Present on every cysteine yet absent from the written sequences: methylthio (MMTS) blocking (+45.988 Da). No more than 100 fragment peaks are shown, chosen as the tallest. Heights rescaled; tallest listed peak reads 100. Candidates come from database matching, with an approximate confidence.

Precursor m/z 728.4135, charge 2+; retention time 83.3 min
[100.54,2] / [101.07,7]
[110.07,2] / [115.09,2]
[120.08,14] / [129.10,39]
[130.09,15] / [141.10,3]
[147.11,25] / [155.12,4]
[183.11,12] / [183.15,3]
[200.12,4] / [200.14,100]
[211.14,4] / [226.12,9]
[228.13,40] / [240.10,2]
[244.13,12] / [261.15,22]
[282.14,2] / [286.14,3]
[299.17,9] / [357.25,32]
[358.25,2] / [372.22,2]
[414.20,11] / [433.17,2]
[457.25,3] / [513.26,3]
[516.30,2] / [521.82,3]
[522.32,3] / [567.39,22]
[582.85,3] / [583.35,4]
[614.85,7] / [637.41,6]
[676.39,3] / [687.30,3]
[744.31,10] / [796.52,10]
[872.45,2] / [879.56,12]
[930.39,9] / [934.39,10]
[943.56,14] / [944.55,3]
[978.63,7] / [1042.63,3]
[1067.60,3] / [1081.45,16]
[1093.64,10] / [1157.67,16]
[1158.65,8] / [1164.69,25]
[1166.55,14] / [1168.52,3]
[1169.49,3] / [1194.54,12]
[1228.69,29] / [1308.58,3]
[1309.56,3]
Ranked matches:
* NIADVM[Oxidation]TKPLPIK [confident, 99%]
Theoretical neutral mass: 1454.8167 Da
Error: -2.9 ppm
Explained intensity: 68%
Bonds covered: 8 of 12
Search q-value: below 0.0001
Measured neutral mass: 1454.812 Da
Order not shown by the fragments: N1-I2, T7-K8, P9-L10, P11-I12
What each peak is: y1-H2O = 129.10; y1-NH3 = 130.09; y1 = 147.11; PL-CO internal = 183.15; a2 = 200.14; PL internal = 211.14; b2 = 228.13; b3-NH3 = 282.14; ADV internal = 286.14; b3 = 299.17; y3 = 357.25; b4 = 414.20; ADVM[Oxidation] internal = 433.17; b5 = 513.26; y9^2 = 521.82; y9^2 M+1 = 522.32; y5 = 567.39; y11-CH4SO^2 = 582.85; y11-CH4SO^2 M+1 = 583.35; y11^2 = 614.85; b7-NH3 = 744.31; y7 = 796.52; y8-CH4SO = 879.56; y8 = 943.56; y9-CH4SO = 978.63; y9 = 1042.63; y10 = 1157.67; y11-CH4SO = 1164.69; y11 = 1228.69

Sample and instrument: This sample is of Saccharomyces cerevisiae origin. The proteins had been digested by trypsin. MS/MS acquired on Q Exactive.